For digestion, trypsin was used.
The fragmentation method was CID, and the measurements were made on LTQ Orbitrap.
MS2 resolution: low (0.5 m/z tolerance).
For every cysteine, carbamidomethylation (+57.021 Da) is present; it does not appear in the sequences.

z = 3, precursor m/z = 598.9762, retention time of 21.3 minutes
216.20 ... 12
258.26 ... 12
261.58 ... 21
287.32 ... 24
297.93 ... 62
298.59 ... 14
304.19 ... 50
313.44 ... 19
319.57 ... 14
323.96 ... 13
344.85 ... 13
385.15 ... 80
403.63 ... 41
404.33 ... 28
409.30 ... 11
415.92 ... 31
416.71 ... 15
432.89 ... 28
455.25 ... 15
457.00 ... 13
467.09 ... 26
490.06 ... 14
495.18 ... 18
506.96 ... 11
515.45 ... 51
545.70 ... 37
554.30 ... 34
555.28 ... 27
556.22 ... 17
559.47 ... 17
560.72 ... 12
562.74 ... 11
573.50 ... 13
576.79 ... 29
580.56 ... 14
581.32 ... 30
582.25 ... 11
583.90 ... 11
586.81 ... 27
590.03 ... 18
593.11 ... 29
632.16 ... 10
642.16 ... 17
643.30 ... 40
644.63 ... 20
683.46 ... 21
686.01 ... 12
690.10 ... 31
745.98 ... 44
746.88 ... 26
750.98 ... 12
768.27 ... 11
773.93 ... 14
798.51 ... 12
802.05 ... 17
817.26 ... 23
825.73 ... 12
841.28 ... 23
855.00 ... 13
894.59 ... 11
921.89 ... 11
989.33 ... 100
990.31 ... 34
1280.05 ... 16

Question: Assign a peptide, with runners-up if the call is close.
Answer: FRPGTEEGDYQVKLR - 99%

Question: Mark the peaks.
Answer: y3 at 415.92, y4 at 515.45, y4++ at 258.26, y5 at 643.30, y6++ at 403.63, y8++ at 490.06, y9++ at 554.30, b2 at 304.19, b6++ at 344.85, b7 at 817.26, b7++ at 409.30, b9 at 989.33, b9++ at 495.18, b10++ at 576.79, b12++ at 690.10, parent-H2O+++ at 593.11, b9 iso1 at 990.31